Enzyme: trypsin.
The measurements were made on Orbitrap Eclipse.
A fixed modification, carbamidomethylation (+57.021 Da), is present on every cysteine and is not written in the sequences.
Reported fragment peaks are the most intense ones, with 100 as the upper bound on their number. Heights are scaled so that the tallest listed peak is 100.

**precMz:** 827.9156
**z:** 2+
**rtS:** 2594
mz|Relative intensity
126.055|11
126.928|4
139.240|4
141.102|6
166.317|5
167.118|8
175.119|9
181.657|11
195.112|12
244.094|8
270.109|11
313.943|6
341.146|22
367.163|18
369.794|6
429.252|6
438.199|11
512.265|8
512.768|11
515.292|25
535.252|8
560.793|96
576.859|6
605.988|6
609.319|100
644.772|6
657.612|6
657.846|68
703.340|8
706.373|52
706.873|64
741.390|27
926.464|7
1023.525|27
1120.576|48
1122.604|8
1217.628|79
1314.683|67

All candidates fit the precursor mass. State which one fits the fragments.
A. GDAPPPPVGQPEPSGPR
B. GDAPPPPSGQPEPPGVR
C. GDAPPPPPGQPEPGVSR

C. Matches (b and y ions) = 14 for A, 14 for B and 17 for C.

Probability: 99%
Labelled peaks: 167.12 int. PP-28, 175.12 y1, 195.11 int. PP, 244.09 b3, 341.15 b4, 438.20 b5, 512.27 y10^2, 515.29 y5, 535.25 b6, 560.79 y11^2, 609.32 y12^2, 657.85 y13^2, 706.37 y14^2, 706.87 y14^2+i, 741.39 y7, 926.46 y9, 1023.53 y10, 1120.58 y11, 1217.63 y12, 1314.68 y13